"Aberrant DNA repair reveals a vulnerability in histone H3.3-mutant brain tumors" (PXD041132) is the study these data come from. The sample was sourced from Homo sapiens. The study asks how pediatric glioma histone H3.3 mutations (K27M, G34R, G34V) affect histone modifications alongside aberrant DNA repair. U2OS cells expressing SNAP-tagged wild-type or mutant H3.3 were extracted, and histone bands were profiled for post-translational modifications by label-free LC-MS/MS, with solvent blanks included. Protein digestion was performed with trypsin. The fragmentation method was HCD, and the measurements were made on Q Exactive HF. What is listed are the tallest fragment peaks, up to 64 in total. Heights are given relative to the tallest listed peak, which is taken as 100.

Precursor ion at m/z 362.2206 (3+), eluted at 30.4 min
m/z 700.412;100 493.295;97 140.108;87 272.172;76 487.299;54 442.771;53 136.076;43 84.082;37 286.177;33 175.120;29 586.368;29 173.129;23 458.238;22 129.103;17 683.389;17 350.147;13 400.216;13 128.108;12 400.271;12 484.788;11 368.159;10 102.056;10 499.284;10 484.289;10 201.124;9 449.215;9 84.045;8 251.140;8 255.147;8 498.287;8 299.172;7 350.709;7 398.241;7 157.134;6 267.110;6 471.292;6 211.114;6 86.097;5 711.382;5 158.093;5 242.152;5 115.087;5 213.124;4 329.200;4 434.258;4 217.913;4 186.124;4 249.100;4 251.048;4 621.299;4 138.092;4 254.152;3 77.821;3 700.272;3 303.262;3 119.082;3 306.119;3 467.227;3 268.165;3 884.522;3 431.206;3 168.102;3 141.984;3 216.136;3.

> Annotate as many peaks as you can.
{"175.120": "y_1 +R", "272.172": "y_2 +P", "400.271": "y_3 +K", "487.299": "y_4 +S", "586.368": "y_5 +V", "700.412": "y_6 +N", "350.709": "y_6++", "442.771": "y_7++ +K[+56.0262]", "493.295": "y_8++ +T", "329.200": "y_8+++", "201.124": "b_2 +VT", "499.284": "b_4 +K[+56.0262]N", "158.093": "y_1-NH3", "255.147": "y_2-NH3", "683.389": "y_6-NH3", "434.258": "y_7-NH3++", "484.289": "y_8-H2O++", "398.241": "b_7-H2O++", "173.129": "a_2", "471.292": "a_4", "216.136": "int. SK", "268.165": "int. TK[+56.0262]-H2O", "286.177": "int. TK[+56.0262]", "299.172": "int. K[+56.0262]N", "84.082": "Imm-K-NH3", "484.788": "y_8-H2O++ M+1"}

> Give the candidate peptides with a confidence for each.
VTK[+56.0262]NVSKPR
Probability correct: 90%